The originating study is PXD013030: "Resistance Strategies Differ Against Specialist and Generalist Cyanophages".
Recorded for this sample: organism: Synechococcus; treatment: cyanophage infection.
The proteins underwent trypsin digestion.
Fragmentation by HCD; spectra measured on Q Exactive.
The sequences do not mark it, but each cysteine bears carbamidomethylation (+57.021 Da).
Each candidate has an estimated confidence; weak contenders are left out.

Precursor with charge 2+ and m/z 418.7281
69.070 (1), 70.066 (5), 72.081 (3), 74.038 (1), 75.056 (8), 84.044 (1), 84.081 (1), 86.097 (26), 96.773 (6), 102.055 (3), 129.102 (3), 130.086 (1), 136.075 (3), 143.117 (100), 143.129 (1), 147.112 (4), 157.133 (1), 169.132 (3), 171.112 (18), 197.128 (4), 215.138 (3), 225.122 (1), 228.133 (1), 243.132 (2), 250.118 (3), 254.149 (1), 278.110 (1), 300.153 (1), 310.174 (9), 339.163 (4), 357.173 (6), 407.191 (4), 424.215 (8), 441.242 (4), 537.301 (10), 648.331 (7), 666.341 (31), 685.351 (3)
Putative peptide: GIELNYK
Posterior probability: 99%
Modified residues: none
Chemical formula: C38H61N9O12
Calculated mass: 835.4440 Da
Error: -2.8 ppm
Bond coverage: 5 of 6
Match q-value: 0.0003
Observed mass: 835.442 Da
Order taken from the database: G1-I2
Ions assigned:
m/z 84.044: immonium E-18
m/z 84.081: immonium K-17
m/z 86.097: immonium L/I
m/z 102.055: immonium E
m/z 129.102: y1-18
m/z 130.086: y1-17
m/z 136.075: immonium Y
m/z 143.117: a2
m/z 147.112: y1
m/z 171.112: b2
m/z 215.138: int(IE-28)
m/z 225.122: int(IE-18)
m/z 228.133: int(LN)
m/z 243.132: int(IE)
m/z 250.118: int(NY-28)
m/z 278.110: int(NY)
m/z 300.153: b3
m/z 310.174: y2
m/z 339.163: int(ELN-18)
m/z 357.173: int(ELN)
m/z 407.191: y3-17
m/z 424.215: y3
m/z 537.301: y4
m/z 648.331: y5-18
m/z 666.341: y5